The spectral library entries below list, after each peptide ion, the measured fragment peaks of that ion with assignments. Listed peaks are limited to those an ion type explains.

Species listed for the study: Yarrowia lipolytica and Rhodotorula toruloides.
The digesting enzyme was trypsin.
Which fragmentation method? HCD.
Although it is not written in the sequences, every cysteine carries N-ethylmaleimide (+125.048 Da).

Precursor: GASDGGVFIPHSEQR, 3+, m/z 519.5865
[
753.363 <100> = y6
377.185 <37> = y6++
613.817 <28> = y11++
714.846 <18> = y13++
507.261 <16> = y8++
1013.513 <15> = y8
671.330 <14> = y12++
129.065 <10> = b2
866.446 <10> = y7
513.583 <10> = parent-H2O+++
585.306 <9> = y10++
361.187 <8> = internal GGVF
303.177 <6> = y2
203.065 <6> = internal SD
433.728 <6> = y7++
556.796 <5> = y9++
656.310 <5> = y5
216.097 <5> = b3
328.658 <5> = y5++
233.164 <4> = internal FI-CO
304.165 <4> = internal GVF
175.070 <4> = internal SD-CO
705.841 <4> = y13-H2O++
329.145 <4> = internal DGGV
120.080 <4> = Imm-F
368.180 <4> = y6-H2O++
313.114 <3> = b4-H2O
214.118 <3> = internal GGV
317.109 <3> = internal SDGG
673.293 <3> = b8-H2O
230.076 <2> = internal DGG
247.144 <2> = internal VF
235.118 <2> = internal PH
331.124 <2> = b4
175.118 <2> = y1
261.159 <2> = internal FI
662.325 <2> = y12-H2O++
198.086 <2> = b3-H2O
526.228 <2> = b7-H2O
185.055 <2> = internal SD-H2O
736.337 <2> = y6-NH3
]
Estimated confidence: near certain

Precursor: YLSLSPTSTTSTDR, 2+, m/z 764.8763
[
965.452 <100> = y9
1052.484 <57> = y10
1252.600 <44> = y12
249.159 <30> = a2
277.154 <20> = b2
136.075 <18> = Imm-Y
364.187 <16> = b3
346.176 <16> = b3-H2O
1165.568 <14> = y11
483.231 <12> = y9++
526.747 <6> = y10++
288.155 <6> = internal SLS
201.123 <6> = internal LS
546.292 <6> = b5-H2O
459.260 <5> = b4-H2O
767.353 <5> = y7
175.119 <5> = y1
564.302 <5> = b5
755.872 <5> = parent-H2O++
868.401 <5> = y8
173.128 <4> = internal LS-CO
680.322 <4> = y6
617.799 <3> = y12-H2O++
579.274 <3> = y5
517.742 <3> = y10-H2O++
947.439 <3> = y9-H2O
449.274 <3> = a4
536.310 <2> = a5
1234.593 <2> = y12-H2O
270.144 <2> = internal SLS-H2O
478.224 <2> = y4
1034.477 <2> = y10-H2O
477.271 <2> = b4
474.224 <1> = y9-H2O++
401.240 <1> = internal LSLS
1365.676 <1> = y13
391.192 <1> = y3
626.808 <1> = y12++
]
Estimated confidence: near certain

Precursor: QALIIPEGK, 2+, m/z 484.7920
[
475.786 <100> = parent-H2O++
430.229 <70> = y4
543.313 <39> = y5
769.481 <20> = y7
656.397 <19> = y6
204.133 <19> = y2
409.244 <15> = b4-NH3
521.344 <10> = b5-H2O
182.091 <9> = b2-H2O
200.102 <9> = b2
408.259 <9> = b4-H2O
313.186 <8> = b3
172.107 <7> = a2
747.439 <6> = b7-H2O
199.179 <5> = internal LI-CO
295.175 <5> = b3-H2O
296.159 <5> = b3-NH3
840.518 <5> = y8
412.217 <4> = y4-H2O
227.174 <3> = internal LI
525.303 <3> = y5-H2O
183.075 <3> = b2-NH3
129.101 <3> = y1-H2O
426.270 <2> = b4
333.176 <2> = y3
227.101 <2> = internal PE
147.112 <2> = y1
522.330 <2> = b5-NH3
186.122 <2> = y2-H2O
284.123 <2> = internal PEG
315.165 <2> = y3-H2O
385.243 <1> = y7++
199.107 <1> = internal PE-CO
]
Estimated confidence: near certain